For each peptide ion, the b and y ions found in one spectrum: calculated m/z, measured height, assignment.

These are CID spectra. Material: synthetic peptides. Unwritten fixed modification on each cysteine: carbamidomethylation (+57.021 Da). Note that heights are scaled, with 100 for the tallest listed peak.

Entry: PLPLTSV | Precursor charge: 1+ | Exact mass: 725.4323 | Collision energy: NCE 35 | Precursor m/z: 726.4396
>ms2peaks
211.144(2) <b2>
306.166(4) <y3>
308.197(3) <b3>
421.281(8) <b4>
516.303(100) <y5>
522.329(15) <b5>
609.361(12) <b6>
629.387(2) <y6>

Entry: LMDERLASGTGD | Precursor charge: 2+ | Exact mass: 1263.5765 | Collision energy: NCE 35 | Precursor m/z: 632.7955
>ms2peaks
191.066(3) <y2>
245.132(6) <b2>
292.114(6) <y3>
349.135(10) <y4>
360.159(5) <b3>
436.167(40) <y5>
458.731(2) <b8++>
487.242(2) <b9++>
489.201(5) <b4>
507.205(17) <y6>
510.733(3) <y10++>
537.766(28) <b10++>
566.277(19) <b11++>
576.253(6) <y11++>
620.289(5) <y7>
645.302(9) <b5>
758.387(21) <b6>
776.390(7) <y8>
829.424(100) <b7>
905.432(8) <y9>
916.456(39) <b8>
973.477(14) <b9>
1020.459(42) <y10>
1074.525(11) <b10>
1151.500(3) <y11>

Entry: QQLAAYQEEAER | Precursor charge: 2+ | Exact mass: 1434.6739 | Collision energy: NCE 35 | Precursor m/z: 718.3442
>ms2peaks
257.124(4) <b2>
304.162(6) <y2>
370.208(5) <b3>
375.199(10) <y3>
381.175(1) <y6++>
441.246(5) <b4>
462.707(2) <y7++>
498.225(2) <y8++>
504.241(14) <y4>
512.283(4) <b5>
533.744(3) <y9++>
590.286(13) <y10++>
633.284(32) <y5>
654.315(10) <y11++>
675.346(5) <b6>
761.342(53) <y6>
803.405(3) <b7>
924.406(100) <y7>
932.447(1) <b8>
995.443(70) <y8>
1061.490(2) <b9>
1066.480(33) <y9>
1132.527(1) <b10>
1179.564(20) <y10>
1261.570(2) <b11>

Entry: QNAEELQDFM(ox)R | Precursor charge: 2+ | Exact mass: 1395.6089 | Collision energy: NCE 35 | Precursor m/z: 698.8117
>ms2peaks
314.146(5) <b3>
322.154(15) <y2>
443.188(10) <b4>
469.223(35) <y3>
572.231(10) <b5>
577.761(10) <y9++>
584.250(100) <y4>
634.782(15) <y10++>
685.315(15) <b6>
712.308(70) <y5>
813.374(10) <b7>
825.392(60) <y6>
928.401(10) <b8>
954.435(40) <y7>
1083.478(20) <y8>
1154.515(15) <y9>
1222.505(15) <b10>

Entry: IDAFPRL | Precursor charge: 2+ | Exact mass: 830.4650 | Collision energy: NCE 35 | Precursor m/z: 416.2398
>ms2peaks
229.118(58) <b2>
288.203(2) <y2>
300.155(21) <b3>
302.184(1) <y5++>
350.692(3) <b6++>
359.698(2) <y6++>
385.256(69) <y3>
447.224(12) <b4>
532.324(26) <y4>
603.361(100) <y5>
700.378(2) <b6>
718.388(19) <y6>

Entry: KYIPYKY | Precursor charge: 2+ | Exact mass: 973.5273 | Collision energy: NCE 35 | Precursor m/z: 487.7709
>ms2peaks
182.081(17) <y1>
285.650(9) <y4++>
292.166(12) <b2>
310.176(13) <y2>
342.192(1) <y5++>
397.234(5) <b6++>
405.250(55) <b3>
423.723(4) <y6++>
473.239(4) <y3>
502.302(6) <b4>
570.292(100) <y4>
665.366(49) <b5>
683.376(42) <y5>
793.461(36) <b6>
846.440(56) <y6>